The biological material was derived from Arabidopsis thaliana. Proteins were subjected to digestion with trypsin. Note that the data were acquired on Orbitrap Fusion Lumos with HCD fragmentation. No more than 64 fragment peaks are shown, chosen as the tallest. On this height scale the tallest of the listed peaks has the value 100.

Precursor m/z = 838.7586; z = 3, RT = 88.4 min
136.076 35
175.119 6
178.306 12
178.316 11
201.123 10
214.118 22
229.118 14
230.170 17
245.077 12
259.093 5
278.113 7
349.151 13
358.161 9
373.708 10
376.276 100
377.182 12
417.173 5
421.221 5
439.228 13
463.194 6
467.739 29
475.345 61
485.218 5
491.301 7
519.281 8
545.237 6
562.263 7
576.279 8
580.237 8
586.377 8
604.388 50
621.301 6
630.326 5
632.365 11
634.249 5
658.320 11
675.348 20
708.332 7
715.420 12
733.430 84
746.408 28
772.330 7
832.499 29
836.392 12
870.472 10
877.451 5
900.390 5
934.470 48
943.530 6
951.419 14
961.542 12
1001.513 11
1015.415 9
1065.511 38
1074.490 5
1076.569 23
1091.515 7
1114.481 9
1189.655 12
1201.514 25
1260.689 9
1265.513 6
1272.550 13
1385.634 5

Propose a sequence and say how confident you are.
VNYANISTNNYALDEVEEVK(+229.16)
Confidence: secure

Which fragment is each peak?
imm(Y) (136.08) | internal-IS (201.12) | b_2 (214.12) | internal-LD (229.12) | tag ion (230.17) | internal-DE (245.08) | internal-EE (259.09) | internal-NY (278.11) | internal-NYA (349.15) | internal-LDE (358.16) | y_1 (376.28) | b_3 (377.18) | internal-STNN (417.17) | internal-NYAN (463.19) | y_2 (475.35) | b_5-NH3 (545.24) | b_5 (562.26) | y_3-H2O (586.38) | y_3 (604.39) | b_6-NH3 (658.32) | b_6 (675.35) | y_4-H2O (715.42) | y_4 (733.43) | y_5 (832.50) | y_6-H2O (943.53) | y_6 (961.54) | b_10-NH3 (1074.49) | y_7 (1076.57) | b_10 (1091.52) | y_8 (1189.66) | y_9 (1260.69)

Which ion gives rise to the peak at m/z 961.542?
You are looking at y_6 at m/z 961.542, which corresponds to the last 6 residues (EVEEVK), charge 1+.

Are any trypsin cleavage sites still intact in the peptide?
None.

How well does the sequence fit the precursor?
That is an error of +2.0 ppm, since the calculated m/z is 838.7569.

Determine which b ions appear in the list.
b2, b3, b5, b6 and b10.